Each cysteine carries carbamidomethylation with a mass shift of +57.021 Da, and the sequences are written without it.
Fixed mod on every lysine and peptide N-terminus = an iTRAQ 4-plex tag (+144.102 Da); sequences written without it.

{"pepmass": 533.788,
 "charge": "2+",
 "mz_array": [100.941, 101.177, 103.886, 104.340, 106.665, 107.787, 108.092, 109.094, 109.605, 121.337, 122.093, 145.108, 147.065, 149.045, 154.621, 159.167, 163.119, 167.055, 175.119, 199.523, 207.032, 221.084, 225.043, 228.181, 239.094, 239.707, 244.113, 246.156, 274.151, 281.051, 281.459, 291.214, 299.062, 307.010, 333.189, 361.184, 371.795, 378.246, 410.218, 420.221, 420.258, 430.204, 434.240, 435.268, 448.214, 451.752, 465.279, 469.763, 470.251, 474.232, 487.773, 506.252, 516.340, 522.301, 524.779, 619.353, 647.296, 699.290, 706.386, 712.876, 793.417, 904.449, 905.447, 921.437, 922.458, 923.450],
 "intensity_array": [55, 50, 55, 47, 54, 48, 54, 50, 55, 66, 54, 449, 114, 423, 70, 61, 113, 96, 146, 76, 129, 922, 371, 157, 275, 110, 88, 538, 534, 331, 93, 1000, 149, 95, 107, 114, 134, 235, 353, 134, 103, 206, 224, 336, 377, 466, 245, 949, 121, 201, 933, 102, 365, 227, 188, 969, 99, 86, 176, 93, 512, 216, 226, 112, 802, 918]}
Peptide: ESSPSGSK
Confidence: 0.90
Modifications: only the fixed ones | Matched intensity: 35% | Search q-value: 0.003 | Source protein: MICOS complex subunit Mic19 (Chchd3, Q9CRB9) | Precursor neutral mass: 1065.561 Da | Residues the ladder does not order: none
Fragment matches: y1 = 291.214; y2 = 378.246; y3 = 435.268; y4 = 522.301; y5 = 619.353; y6 = 706.386; y7 = 793.417; b1 = 274.151; b2 = 361.184; b3 = 448.214; b3-H2O = 430.204; a1 = 246.156; a2 = 333.189; a3 = 420.221; prec-H2O(2+) = 524.779; tag ion = 145.108

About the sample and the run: Source species: Mus musculus. Sample conditions: material: sperm; itraq mix: Cmtm4 knockout and wild type. Peptides were produced with trypsin as the protease. Acquisition instrument: Q Exactive.